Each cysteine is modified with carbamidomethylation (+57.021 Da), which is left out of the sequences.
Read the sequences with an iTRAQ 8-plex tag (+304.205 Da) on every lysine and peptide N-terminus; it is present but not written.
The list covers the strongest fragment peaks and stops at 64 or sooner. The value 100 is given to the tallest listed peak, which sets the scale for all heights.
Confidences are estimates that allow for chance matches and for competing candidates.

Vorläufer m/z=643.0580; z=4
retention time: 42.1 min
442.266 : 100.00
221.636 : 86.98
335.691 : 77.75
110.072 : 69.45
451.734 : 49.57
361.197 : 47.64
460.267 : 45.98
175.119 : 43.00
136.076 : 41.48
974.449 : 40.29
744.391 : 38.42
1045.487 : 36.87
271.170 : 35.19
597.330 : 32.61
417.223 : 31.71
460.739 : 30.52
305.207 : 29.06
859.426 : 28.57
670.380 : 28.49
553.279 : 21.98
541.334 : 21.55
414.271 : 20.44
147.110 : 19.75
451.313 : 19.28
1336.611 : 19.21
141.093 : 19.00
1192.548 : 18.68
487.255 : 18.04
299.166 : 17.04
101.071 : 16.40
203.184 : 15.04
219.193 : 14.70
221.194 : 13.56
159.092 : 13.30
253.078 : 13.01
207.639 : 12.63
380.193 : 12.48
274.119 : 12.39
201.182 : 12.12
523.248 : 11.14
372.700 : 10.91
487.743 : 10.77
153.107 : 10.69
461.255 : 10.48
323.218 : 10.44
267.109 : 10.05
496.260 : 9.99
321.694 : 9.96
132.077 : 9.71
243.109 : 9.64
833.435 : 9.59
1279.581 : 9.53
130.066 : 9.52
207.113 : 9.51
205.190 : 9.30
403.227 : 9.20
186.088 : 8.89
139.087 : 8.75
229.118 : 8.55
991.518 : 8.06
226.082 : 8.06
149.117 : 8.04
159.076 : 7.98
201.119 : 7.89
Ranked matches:
- HVEYSANQGSFADDFHVWR: almost certain
Formula: C109[13C]7H161N32[15N]O34 | Measured neutral mass: 2568.203 Da | Peptide ends: one end was not made by the enzyme | Residues whose order the peaks leave open: none
Peak labels:
imm(Q) 101.071
imm(H) 110.072
imm(Y) 136.076
internal-SA 159.076
imm(W) 159.092
y1 175.119
internal-AN 186.088
b1(2+) 221.636
internal-VE 229.118
internal-NQ 243.109
b2(2+) 271.170
y4(2+) 299.166
b3(2+) 335.691
y2 361.197
y5(2+) 372.700
a1 414.271
b4(2+) 417.223
b1 442.266
b5-H2O(2+) 451.734
y3 460.267
b5(2+) 460.739
b6-H2O(2+) 487.255
b6(2+) 496.260
y8(2+) 523.248
b2 541.334
b7(2+) 553.279
y4 597.330
b3 670.380
y5 744.391
b4 833.435
y6 859.426
y7 974.449
b6 991.518
y8 1045.487
y9 1192.548
y10 1279.581
y11 1336.611

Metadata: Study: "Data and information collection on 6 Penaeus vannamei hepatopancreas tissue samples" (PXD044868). Sample source (organism): Penaeus vannamei. Peptides were generated by digestion with trypsin. The mass spectrometer used for acquisition was Q Exactive HF.